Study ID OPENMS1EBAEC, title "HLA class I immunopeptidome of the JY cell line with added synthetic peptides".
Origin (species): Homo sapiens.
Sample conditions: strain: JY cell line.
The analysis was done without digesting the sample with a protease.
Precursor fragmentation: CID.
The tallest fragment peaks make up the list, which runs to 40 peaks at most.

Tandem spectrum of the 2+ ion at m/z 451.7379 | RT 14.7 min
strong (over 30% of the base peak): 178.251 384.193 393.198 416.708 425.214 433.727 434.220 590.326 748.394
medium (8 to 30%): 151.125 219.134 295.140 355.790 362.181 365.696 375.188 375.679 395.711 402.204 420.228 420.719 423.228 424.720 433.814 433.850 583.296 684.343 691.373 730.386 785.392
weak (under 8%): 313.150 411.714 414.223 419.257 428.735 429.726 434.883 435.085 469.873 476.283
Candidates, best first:
* GPGTNRTTV | 99%
Mods: none; Formula: C36H63N13O14; Calculated mass: 901.4617 Da; Mass error: -0.5 ppm; Matched intensity: 38%; Backbone bonds with an ion: 8 of 8; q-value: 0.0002; Precursor neutral mass: 901.461 Da; Order taken from the database: none
Fragment ions: b8-H2O++ at 384.193 | y7 at 748.394 | y5 at 590.326 | b8++ at 393.198 | b7 at 684.343 | y8++ at 423.228 | y6 at 691.373 | b6 at 583.296 | y2 at 219.134 | y7-H2O at 730.386 | b8 at 785.392 | y7-H2O++ at 365.696 | b4-H2O at 295.140 | y4 at 476.283 | y8-H2O++ at 414.223 | b4 at 313.150